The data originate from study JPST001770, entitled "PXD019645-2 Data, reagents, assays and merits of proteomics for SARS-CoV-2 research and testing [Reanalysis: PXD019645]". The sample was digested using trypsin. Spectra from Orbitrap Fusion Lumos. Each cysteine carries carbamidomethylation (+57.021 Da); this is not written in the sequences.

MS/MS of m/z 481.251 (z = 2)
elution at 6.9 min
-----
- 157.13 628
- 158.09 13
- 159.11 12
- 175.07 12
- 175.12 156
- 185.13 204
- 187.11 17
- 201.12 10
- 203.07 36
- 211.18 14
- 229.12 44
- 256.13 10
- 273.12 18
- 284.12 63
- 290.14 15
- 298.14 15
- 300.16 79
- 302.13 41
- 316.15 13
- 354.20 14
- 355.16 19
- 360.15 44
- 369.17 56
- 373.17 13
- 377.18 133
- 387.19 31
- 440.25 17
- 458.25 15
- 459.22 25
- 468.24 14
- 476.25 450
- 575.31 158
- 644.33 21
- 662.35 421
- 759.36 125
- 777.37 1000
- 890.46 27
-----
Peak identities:
157.13 → a2
158.09 → y1-NH3
159.11 → SV-CO internal
175.07 → DS-CO internal
175.12 → y1
185.13 → b2
187.11 → SV internal
201.12 → LD-CO internal
203.07 → DS internal
229.12 → LD internal
273.12 → y2-NH3
284.12 → DSV-H2O internal
290.14 → y2
298.14 → LDS-H2O internal
300.16 → b3
302.13 → DSV internal
316.15 → LDS internal
360.15 → y3-NH3
369.17 → b4-H2O
377.18 → y3
387.19 → b4
459.22 → y4-NH3
468.24 → b5-H2O
476.25 → y4
575.31 → y5
644.33 → y6-H2O
662.35 → y6
759.36 → y7-H2O
777.37 → y7
890.46 → y8
Candidate peptides:
- ALDSVVSDR	99%
Modifications: none | Monoisotopic mass: 960.4876 Da | Explained intensity: 97% | Backbone bonds with an ion: 8 of 8 | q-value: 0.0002 | Precursor neutral mass: 960.487 Da | Residues the ladder does not order: none